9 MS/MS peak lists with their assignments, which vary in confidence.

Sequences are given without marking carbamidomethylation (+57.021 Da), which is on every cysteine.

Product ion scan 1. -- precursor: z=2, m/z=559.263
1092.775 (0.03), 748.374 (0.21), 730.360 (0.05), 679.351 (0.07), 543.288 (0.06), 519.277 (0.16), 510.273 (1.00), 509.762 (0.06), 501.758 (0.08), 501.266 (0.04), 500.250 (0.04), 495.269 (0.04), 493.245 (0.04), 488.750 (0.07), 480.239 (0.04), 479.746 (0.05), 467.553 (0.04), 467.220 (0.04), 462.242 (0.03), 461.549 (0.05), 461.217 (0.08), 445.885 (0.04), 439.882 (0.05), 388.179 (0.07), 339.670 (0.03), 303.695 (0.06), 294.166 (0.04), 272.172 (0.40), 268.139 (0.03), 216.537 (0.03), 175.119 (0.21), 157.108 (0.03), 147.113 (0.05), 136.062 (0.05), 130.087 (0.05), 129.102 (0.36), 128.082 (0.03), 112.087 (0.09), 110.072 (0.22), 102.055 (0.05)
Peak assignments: no ion series assigned
What it could be: unknown

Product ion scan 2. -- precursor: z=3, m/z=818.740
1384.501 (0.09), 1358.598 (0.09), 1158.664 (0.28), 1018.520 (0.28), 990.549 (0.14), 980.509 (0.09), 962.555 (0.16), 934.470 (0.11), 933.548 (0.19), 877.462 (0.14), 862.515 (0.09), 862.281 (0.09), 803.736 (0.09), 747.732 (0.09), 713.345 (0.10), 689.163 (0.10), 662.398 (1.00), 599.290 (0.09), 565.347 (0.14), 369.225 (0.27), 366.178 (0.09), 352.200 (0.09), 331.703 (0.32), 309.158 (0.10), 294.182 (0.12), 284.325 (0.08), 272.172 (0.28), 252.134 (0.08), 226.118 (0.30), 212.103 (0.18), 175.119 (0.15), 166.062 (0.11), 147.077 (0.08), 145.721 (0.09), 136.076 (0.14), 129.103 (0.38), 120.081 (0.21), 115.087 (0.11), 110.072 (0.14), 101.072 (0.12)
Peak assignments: no ion series assigned
What it could be: none found

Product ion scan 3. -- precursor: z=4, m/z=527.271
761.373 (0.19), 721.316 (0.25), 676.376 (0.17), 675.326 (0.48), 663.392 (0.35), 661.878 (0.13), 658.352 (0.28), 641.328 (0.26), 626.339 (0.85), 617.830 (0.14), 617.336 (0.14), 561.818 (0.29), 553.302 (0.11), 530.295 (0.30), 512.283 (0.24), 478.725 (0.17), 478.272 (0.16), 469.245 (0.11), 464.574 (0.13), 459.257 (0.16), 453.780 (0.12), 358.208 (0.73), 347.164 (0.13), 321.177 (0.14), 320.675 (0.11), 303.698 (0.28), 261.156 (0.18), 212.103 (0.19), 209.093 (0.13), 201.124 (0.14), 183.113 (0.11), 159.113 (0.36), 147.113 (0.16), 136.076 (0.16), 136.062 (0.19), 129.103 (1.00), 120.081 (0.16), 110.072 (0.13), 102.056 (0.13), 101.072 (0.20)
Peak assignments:
147.113,y(1)
261.156,y(2)
358.208,y(3)
459.257,y(4)
530.295,y(5)
658.352,y(6)
675.326,b(11)²⁺
129.103,y(1)-H2O
512.283,y(5)-H2O
641.328,y(6)-NH3
320.675,y(6)-H2O²⁺
453.780,b(8)-H3PO4²⁺
561.818,b(10)-H3PO4²⁺
626.339,b(11)-H3PO4²⁺
212.103,internal-PN
101.072,imm. Q
102.056,imm. E
What it could be:
1. KVERKPS[Phospho]VSEEVQATPNK (prob. 0.75)
2. KVERKPSVS[Phospho]EEVQATPNK (prob. 0.20)
Same sequence; the site is what is uncertain.
From protein: G patch domain-containing protein 8 (GPATCH8, Q9UKJ3)
Organism: Homo sapiens

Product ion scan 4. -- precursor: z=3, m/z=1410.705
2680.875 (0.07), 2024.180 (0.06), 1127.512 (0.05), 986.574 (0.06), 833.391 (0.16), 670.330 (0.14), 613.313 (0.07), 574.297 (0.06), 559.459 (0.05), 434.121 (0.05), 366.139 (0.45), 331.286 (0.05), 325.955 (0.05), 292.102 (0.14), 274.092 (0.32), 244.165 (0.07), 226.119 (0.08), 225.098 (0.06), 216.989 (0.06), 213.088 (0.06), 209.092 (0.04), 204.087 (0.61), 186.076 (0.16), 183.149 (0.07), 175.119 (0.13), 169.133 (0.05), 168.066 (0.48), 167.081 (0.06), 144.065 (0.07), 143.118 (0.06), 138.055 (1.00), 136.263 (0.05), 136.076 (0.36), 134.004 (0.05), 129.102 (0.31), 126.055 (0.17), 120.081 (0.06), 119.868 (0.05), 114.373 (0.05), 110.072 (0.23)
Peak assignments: no ion series assigned
What it could be: no peptide assigned

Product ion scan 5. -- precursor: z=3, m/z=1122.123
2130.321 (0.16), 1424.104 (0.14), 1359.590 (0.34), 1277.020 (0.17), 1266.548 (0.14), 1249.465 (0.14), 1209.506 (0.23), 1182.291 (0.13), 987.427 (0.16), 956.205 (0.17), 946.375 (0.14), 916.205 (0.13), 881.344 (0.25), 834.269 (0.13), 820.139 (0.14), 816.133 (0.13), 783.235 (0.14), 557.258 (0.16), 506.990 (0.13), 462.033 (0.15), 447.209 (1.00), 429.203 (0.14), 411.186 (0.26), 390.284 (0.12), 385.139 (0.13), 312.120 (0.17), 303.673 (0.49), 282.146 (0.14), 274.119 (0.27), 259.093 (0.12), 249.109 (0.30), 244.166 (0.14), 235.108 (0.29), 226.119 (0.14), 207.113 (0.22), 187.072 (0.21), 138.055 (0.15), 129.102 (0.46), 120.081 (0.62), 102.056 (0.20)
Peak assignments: no ion series assigned
What it could be: unknown

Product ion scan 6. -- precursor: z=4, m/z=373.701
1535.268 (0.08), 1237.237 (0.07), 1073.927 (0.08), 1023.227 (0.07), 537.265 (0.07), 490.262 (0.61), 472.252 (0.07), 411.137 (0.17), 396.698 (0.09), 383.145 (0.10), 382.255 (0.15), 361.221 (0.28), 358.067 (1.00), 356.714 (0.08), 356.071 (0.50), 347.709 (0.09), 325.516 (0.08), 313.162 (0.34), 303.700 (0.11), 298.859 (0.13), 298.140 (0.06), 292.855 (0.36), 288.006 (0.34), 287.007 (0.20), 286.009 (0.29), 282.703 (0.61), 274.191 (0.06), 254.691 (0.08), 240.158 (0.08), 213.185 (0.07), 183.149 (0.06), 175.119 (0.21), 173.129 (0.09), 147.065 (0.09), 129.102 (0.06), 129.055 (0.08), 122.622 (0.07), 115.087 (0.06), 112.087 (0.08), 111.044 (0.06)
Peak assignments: no ion series assigned
What it could be: unknown

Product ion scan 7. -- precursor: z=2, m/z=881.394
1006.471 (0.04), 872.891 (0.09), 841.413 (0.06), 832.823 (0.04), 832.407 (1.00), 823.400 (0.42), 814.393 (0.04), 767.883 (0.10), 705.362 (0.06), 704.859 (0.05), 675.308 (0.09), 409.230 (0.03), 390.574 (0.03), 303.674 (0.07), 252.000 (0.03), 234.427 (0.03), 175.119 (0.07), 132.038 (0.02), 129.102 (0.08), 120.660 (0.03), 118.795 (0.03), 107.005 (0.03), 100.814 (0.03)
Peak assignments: no ion series assigned
What it could be: no confident match

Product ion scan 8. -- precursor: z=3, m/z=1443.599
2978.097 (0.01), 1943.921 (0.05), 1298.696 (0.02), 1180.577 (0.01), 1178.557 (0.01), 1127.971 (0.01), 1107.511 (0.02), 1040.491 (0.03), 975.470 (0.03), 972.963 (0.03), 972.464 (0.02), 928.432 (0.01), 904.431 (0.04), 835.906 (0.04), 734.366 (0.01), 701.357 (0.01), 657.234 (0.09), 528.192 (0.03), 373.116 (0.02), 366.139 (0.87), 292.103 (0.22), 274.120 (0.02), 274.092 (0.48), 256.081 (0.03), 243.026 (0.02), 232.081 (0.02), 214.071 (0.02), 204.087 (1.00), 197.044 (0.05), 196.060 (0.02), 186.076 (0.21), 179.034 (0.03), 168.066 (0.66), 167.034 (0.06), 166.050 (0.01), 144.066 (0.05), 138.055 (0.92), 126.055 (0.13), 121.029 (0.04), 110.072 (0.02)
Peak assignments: no ion series assigned
What it could be: no reliable match

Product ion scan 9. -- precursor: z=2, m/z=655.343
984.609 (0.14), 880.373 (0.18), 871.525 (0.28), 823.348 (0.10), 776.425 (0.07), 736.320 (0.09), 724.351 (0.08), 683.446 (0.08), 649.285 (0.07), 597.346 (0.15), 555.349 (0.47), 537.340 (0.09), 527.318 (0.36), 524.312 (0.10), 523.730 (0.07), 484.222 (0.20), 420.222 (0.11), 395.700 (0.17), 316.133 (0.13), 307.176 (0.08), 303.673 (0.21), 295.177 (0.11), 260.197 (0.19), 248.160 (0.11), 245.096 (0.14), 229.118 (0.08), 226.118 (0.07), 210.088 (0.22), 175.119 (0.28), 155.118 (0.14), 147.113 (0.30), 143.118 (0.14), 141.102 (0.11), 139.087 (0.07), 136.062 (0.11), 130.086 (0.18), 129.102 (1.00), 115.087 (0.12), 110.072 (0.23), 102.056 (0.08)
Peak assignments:
147.113,y(1)
248.160,y(2)
555.349,y(5)
683.446,y(6)
871.525,y(8)
984.609,y(9)
129.102,y(1)-H2O
130.086,y(1)-NH3
537.340,y(5)-H2O
527.318,y(10)-H3PO4²⁺
What it could be:
1. GTS[Phospho]ISTKPPLTK (prob. 0.80)
2. GT[Phospho]SISTKPPLTK (prob. 0.15)
Same sequence; the site is what is uncertain.
From protein: Replication factor C subunit 4 (RFC4, P35249)
Organism: Homo sapiens

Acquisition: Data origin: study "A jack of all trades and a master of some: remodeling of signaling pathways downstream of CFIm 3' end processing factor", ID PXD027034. Organism(s): Homo sapiens. The peptides were measured on Q Exactive HF.